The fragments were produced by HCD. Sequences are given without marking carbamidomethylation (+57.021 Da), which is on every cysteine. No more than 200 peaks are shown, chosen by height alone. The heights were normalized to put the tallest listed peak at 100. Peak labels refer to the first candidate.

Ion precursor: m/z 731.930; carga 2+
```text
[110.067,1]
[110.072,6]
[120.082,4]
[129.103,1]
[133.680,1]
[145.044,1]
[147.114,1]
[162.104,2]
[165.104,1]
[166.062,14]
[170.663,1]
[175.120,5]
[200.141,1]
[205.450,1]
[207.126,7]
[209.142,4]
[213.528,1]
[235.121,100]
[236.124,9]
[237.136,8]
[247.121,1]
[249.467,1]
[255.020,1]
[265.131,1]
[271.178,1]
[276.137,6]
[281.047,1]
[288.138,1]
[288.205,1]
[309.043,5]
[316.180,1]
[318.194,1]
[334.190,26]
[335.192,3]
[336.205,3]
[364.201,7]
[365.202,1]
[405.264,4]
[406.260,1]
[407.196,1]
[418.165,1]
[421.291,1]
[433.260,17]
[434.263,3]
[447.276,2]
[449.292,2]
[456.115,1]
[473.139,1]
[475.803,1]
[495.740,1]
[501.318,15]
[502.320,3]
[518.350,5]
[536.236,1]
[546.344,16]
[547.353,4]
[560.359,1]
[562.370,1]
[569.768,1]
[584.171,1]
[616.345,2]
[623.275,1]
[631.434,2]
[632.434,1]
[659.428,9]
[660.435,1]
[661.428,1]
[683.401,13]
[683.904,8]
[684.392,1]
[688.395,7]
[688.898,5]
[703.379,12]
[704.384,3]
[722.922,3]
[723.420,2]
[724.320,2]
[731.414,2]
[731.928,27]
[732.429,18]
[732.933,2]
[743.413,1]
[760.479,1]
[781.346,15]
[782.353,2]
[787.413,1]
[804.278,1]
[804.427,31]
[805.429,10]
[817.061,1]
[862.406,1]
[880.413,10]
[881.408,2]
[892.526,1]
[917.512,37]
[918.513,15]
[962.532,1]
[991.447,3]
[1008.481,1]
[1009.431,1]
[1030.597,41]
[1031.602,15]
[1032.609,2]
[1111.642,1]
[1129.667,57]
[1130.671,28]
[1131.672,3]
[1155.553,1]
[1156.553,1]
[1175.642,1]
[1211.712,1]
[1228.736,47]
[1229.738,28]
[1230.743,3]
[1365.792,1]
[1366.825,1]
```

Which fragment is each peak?
y1+ +R 175.120
y2+ +I 288.205
y4+ +NV 501.318
y5+ +D 616.345
y6+ +S 703.379
y7+ +T 804.427
y8+ +L 917.512
y9+ +L 1030.597
y10+ +V 1129.667
y11+ +V 1228.736
y12+ +H 1365.792
y12++ 683.401
b2+ +PH 235.121
b3+ +V 334.190
b4+ +V 433.260
b5+ +L 546.344
b6+ +L 659.428
b7+ +T 760.479
b9+ +SD 962.532
b11+ +NV 1175.642
y2-NH3+ 271.178
y11-NH3+ 1211.712
b3-H2O+ 316.180
a2+ 207.126
a4+ 405.264
a5+ 518.350
a6+ 631.434
prec-H2O++ 722.922
prec++ 731.928
int HV-CO 209.142
int HV 237.136
int HVV 336.205
int HVVL 449.292
imm(H) 110.072
b2+ iso1 236.124
b3+ iso1 335.192
b4+ iso1 434.263
y4+ iso1 502.320
a6+ iso1 632.434
b6+ iso1 660.435
y12++ iso1 683.904
y6+ iso1 704.384
prec-H2O++ iso1 723.420
prec++ iso1 732.429
prec++ iso2 732.933
y7+ iso1 805.429
y8+ iso1 918.513
y9+ iso1 1031.602
y9+ iso2 1032.609
y10+ iso1 1130.671
y10+ iso2 1131.672
y11+ iso1 1229.738
y11+ iso2 1230.743

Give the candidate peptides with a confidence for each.
PHVVLLTSDNVIR, 99%

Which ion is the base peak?
Peak at m/z 235.121, assigned b2+: the first 2 residues (PH), charge 1+.

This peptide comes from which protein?
Nuclear pore complex protein Nup88 (NUP88, Q99567), residues 186 to 198.